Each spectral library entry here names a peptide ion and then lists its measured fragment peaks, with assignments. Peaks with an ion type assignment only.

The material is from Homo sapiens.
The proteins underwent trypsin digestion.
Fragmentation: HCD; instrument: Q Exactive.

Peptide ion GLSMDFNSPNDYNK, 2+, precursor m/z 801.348
• 120.080 → 2784 (imm(F))
• 129.102 → 4847 (y1-18)
• 130.085 → 992 (y1-17)
• 136.075 → 2211 (imm(Y))
• 143.117 → 10000 (a2)
• 147.112 → 2208 (y1)
• 171.112 → 4975 (b2)
• 191.084 → 3479 (int. SM-28)
• 212.102 → 1388 (int. PN)
• 219.079 → 2000 (int. SM)
• 240.133 → 2491 (b3-18)
• 244.126 → 859 (y2-17)
• 247.073 → 1073 (int. MD)
• 258.144 → 5097 (b3)
• 261.155 → 3645 (y2)
• 262.117 → 706 (int. FN)
• 327.128 → 3542 (int. PND)
• 334.106 → 2812 (int. SMD)
• 371.171 → 819 (b4-18)
• 414.159 → 883 (int. SPND)
• 424.217 → 2191 (y3)
• 486.199 → 894 (b5-18)
• 490.189 → 864 (int. PNDY)
• 504.213 → 1181 (b5)
• 539.247 → 1265 (y4)
• 651.274 → 781 (b6)
• 653.282 → 802 (y5)
• 716.294 → 2630 (y12^2+)
• 733.318 → 887 (y6-17)
• 750.339 → 7595 (y6)
• 792.342 → 2017 (p-18^2+)
• 792.837 → 3616 (p-17^2+)
• 837.369 → 5128 (y7)
• 852.353 → 1143 (b8)
• 934.389 → 728 (y8-17)
• 951.412 → 4107 (y8)
• 1098.480 → 3298 (y9)
• 1213.506 → 4285 (y10)
• 1344.545 → 913 (y11)
• 1431.586 → 1147 (y12)
Reliability: confident, 99%